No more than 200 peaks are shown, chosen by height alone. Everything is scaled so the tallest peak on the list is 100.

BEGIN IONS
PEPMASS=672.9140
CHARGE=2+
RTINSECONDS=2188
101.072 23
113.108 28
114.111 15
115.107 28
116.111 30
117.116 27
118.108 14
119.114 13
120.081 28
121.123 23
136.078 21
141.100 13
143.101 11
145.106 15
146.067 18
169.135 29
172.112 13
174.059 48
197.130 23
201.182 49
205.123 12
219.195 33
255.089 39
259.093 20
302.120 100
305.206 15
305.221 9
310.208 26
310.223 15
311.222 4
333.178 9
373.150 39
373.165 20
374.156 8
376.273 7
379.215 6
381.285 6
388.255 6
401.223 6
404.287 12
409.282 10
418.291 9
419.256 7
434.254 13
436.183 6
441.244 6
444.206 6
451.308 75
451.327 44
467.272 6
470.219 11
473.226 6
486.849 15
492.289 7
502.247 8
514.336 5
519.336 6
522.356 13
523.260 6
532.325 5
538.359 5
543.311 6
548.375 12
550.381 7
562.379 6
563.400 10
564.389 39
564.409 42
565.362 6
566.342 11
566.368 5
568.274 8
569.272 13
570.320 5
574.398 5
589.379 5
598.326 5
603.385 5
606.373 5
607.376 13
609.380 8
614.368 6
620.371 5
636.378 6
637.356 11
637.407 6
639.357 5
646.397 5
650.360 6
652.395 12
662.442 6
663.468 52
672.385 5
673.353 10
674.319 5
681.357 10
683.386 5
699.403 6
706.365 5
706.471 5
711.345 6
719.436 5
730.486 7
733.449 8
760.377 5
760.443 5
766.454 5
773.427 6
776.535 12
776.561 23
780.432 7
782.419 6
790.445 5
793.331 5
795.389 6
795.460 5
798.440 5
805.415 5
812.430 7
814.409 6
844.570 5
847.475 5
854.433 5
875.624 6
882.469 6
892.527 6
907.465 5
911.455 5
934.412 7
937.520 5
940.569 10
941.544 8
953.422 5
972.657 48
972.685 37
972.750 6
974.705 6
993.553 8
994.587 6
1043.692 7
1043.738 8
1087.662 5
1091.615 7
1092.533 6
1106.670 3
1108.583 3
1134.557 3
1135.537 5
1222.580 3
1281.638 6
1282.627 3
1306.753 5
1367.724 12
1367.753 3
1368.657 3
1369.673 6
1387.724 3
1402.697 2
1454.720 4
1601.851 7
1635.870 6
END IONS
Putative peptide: [Acetyl]-MQAPVLVLK[iTRAQ8plex] - 99%
Molecular formula: C55[13C]7H109N14[15N]O15S | Precursor mass error: -1.4 ppm | Explained intensity: 35% | Bond coverage: 8 of 8 | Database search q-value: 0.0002 | Order not shown by the fragments: none
What each peak is: immonium Q 101.072, reporter 113.108, reporter 114.111, reporter 115.107, reporter 116.111, reporter 117.116, reporter 118.108, reporter 119.114, reporter 121.123, a1 146.067, b1 174.059, b2 302.120, b3 373.150, b3 iso1 374.156, int(PVLV) 409.282, y1 451.327, b4 470.219, y6^2 486.849, y7^2 522.356, y2 564.409, b5 569.272, y3 663.468, y4 776.561, y5 875.624, y6 972.685, y7 1043.738

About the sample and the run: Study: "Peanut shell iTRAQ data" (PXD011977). Taxonomy: Arachis hypogaea. The digestion used trypsin. Measurements were performed with TripleTOF 5600 as the instrument.